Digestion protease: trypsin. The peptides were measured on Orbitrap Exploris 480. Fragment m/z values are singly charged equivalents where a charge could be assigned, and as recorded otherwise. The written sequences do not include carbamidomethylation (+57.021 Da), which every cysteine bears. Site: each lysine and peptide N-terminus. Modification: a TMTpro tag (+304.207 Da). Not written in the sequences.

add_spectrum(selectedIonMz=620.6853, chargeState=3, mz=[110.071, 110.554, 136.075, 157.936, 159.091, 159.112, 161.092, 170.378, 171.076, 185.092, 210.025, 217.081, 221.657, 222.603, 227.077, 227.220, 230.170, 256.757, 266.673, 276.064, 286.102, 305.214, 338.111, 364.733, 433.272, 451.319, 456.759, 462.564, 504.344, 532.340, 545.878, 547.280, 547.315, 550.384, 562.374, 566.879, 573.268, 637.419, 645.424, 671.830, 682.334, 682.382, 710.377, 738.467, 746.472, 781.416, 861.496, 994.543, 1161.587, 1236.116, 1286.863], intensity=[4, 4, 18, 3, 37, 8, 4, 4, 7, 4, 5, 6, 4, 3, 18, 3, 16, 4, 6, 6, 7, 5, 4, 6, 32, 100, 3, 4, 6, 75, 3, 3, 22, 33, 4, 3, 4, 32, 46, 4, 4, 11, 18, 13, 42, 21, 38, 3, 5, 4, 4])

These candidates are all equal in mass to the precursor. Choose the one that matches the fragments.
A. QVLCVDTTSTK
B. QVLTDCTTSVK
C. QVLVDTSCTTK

Selected: B, QVLTDCTTSVK.

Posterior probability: 99%
Annotated peaks: 451.319 -> y1; 550.384 -> y2; 637.419 -> y3; 738.467 -> y4; 433.272 -> b1; 532.340 -> b2; 645.424 -> b3; 746.472 -> b4; 861.496 -> b5; 504.344 -> a2; 217.081 -> internal-TD; 276.064 -> internal-DC; 305.214 -> tag ion